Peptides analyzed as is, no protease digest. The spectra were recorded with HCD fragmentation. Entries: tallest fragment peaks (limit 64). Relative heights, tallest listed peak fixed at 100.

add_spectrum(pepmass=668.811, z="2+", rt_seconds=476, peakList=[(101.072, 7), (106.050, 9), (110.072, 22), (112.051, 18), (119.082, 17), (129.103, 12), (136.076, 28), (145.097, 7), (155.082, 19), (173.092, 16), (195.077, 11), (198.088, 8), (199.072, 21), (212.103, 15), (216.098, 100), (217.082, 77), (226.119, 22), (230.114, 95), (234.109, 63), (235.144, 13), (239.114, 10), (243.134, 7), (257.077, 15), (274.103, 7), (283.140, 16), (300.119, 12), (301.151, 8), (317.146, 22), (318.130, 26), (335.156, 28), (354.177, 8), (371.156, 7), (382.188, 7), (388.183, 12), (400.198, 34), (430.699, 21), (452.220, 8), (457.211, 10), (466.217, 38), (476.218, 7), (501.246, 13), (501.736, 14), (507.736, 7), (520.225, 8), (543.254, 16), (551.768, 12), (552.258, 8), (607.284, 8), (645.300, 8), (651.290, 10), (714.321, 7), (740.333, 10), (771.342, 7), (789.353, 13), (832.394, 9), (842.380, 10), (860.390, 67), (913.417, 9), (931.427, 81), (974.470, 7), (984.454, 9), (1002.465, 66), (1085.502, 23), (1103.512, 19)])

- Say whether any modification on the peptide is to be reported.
  No.

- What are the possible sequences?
  YVHTGSSGAAATQS
Certainty: 99%

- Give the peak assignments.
  immonium Q 101.072
y1+ 106.050
immonium H 110.072
immonium Y 136.076
internal-AT-CO 145.097
internal-AT-H2O 155.082
internal-AT 173.092
internal-TQ-H2O 212.103
y2-H2O+ 216.098
y2-NH3+ 217.082
internal-TQ 230.114
y2+ 234.109
a2+ 235.144
internal-HT 239.114
internal-ATQ-H2O 283.140
internal-ATQ 301.151
y3-H2O+ 317.146
y3-NH3+ 318.130
y3+ 335.156
b3-H2O+ 382.188
y4-H2O+ 388.183
b3+ 400.198
b9++ 430.699
b10-H2O++ 457.211
b10++ 466.217
b4+ 501.246
b11++ 501.736
b12-H2O++ 543.254
b12++ 552.258
b13-H2O++ 607.284
b6+ 645.300
b7-H2O+ 714.321
b8-H2O+ 771.342
b8+ 789.353
a9+ 832.394
b9-H2O+ 842.380
b9+ 860.390
b10-H2O+ 913.417
b10+ 931.427
a11+ 974.470
b11-H2O+ 984.454
b11+ 1002.465
b12-H2O+ 1085.502
b12+ 1103.512

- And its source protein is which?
  Fructose-bisphosphate aldolase B (Aldob, Q91Y97), residues 343 to 356.

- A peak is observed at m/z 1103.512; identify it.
  At m/z 1103.512 the ion is b12+, which denotes the first 12 residues (YVHTGSSGAAAT), charge 1+.

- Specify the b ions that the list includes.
  b3, b4, b6, b8, b9, b10, b11 and b12.